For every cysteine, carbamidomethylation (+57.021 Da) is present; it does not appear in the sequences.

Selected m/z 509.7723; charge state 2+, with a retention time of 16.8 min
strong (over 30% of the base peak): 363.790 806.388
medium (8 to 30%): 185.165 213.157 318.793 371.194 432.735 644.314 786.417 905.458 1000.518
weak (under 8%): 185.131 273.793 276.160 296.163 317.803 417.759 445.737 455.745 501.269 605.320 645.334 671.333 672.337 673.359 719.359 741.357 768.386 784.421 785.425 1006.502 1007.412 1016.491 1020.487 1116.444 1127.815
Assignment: IVSNSEIEK (secure)
Theoretical neutral mass: 1017.5342 Da
Error: -4.1 ppm
Bond coverage: 6 of 8
Protein match: 2-hydroxyacyl-CoA lyase (CEY00_Acc30869, A0A2R6PA38)
Residues: 199-207
Species: Actinidia chinensis
Observed mass: 1017.530 Da
Residues the ladder does not order: E6-I7, E8-K9
Interpreted peaks: a2 = 185.165, b2 = 213.157, y2 = 276.160, b5 = 501.269, y5 = 605.320, y6 = 719.359, y7 = 806.388, y8 = 905.458

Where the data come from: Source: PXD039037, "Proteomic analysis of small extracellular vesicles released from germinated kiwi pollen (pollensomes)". Organism(s): Actinidia chinensis. Conditions of this sample: material: extracellular vesicles from pollen; treatment: germinated pollen; medium: germination medium (10% sucrose, boric acid, calcium nitrate). Proteolytic enzyme: trypsin. The mass spectrometer was TripleTOF 6600.